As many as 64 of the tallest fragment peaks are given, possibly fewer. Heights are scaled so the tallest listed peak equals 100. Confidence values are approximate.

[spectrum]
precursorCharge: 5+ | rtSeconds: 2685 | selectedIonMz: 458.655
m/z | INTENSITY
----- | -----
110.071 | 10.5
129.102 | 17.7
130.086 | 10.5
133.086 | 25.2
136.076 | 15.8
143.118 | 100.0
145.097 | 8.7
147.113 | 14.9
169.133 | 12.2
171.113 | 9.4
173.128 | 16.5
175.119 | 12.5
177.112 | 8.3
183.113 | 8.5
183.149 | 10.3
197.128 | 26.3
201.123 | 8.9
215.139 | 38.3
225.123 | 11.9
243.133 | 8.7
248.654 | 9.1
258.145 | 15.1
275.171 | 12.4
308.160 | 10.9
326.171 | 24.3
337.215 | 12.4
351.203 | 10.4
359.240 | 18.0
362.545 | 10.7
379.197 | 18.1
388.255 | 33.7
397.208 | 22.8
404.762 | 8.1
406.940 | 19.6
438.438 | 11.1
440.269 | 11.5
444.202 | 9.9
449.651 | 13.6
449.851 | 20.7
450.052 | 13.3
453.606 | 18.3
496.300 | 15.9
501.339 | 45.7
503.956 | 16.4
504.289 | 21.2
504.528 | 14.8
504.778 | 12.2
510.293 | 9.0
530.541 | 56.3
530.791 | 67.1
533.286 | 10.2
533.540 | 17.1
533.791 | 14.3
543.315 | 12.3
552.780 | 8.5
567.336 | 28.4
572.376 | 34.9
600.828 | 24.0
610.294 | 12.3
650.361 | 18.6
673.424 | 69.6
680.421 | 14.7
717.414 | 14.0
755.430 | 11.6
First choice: LSQEHK[+57.0215]PLVDYNKLAHALR
Estimated probability: 0.30
Not ruled out: LSQEH[+57.0215]KPLVDYNKLAHALR [0.30]; [+57.0215]-LSQEHKPLVDYNKLAHALR [0.20]; LSQE[+57.0215]HKPLVDYNKLAHALR [0.10]
Organism: Caenorhabditis elegans
Fragment assignments under the best match:
110.071: Imm-H
136.076: Imm-Y
173.128: a2
175.119: y1
183.113: b2-H2O
201.123: b2
248.654: y4++
359.240: y3
362.545: y9+++
404.762: y7++
496.300: y4
503.956: y13+++
504.289: y13+++ 13C
543.315: y9++
567.336: y5
600.828: y10++
650.361: y11++
680.421: y6
755.430: y13++

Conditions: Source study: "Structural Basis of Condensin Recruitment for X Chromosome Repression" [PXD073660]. The sample was sourced from Caenorhabditis elegans. Experimental condition: treatment: BS3 cross-linking; dose: 0.5 mM BS3; extract: in-gel trypsin digest of cross-linked bands. Protease used: trypsin. Instrument for these spectra: Orbitrap Ascend.